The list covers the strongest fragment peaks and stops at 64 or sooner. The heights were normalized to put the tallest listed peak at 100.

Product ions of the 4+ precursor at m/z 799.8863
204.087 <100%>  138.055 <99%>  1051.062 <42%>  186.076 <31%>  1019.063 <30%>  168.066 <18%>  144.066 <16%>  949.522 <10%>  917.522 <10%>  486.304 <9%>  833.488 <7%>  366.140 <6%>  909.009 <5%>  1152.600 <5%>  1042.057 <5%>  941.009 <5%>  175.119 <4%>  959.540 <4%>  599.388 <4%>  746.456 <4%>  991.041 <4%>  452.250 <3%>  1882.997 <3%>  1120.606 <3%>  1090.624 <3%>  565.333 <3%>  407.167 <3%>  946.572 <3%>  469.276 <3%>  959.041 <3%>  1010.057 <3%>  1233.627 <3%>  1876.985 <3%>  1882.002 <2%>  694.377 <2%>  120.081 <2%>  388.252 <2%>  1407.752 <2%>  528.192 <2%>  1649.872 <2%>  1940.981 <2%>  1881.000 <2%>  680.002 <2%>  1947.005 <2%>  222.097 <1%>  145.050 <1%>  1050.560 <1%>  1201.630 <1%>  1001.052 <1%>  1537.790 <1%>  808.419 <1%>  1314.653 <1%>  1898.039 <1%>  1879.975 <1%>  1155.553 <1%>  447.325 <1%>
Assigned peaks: 175.119: y1 +R; 486.304: y4 +PTL; 599.388: y5 +L; 746.456: y6 +F; 833.488: y7 +S; 946.572: y8 +L; 1090.624: y10 +GS; 452.250: b1 +[TMTpro]-M[Oxidation]; 565.333: b2 +I; 694.377: b3 +E; 808.419: b4 +N; 1152.600: b8; 469.276: y4-NH3; 138.055: ox HexNAc fragment; 144.066: ox HexNAc fragment; 168.066: ox HexNAc-2H2O; 186.076: ox HexNAc-H2O; 204.087: ox HexNAc; 366.140: ox HexHexNAc; 528.192: ox Hex2HexNAc; 949.522: Y0^2+; 1051.062: Y1^2+; 1233.627: Y3^2+; 1314.653: Y4^2+; 1898.039: Y0; 120.081: immonium F
Matches:
- [TMTpro]-M[Oxidation]IEN[Glycan:HexNAc4Hex3]GSLSFLPTLR (0.90)
PTMs: a TMTpro tag on the N-terminus, oxidation on M1 and an N-glycan of composition HexNAc4Hex3 on N4
Formula: C128[13C]7H223N23[15N]2O60S
Precursor error: +3.0 ppm
Source protein: Biglycan (BGN, P21810)
Position in protein: 267-280
Neutral mass: 3195.516 Da

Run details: Sampled organism(s): Homo sapiens. Recorded for this sample: material: aortic valve leaflet; extract: guanidine HCl extract, glycopeptide enriched (HILIC-Z); multiplexed groups: control valve, noncalcified and calcified regions of diseased valve, pooled reference. Digestion enzyme: trypsin. MS/MS on Orbitrap Ascend, fragmentation by HCD.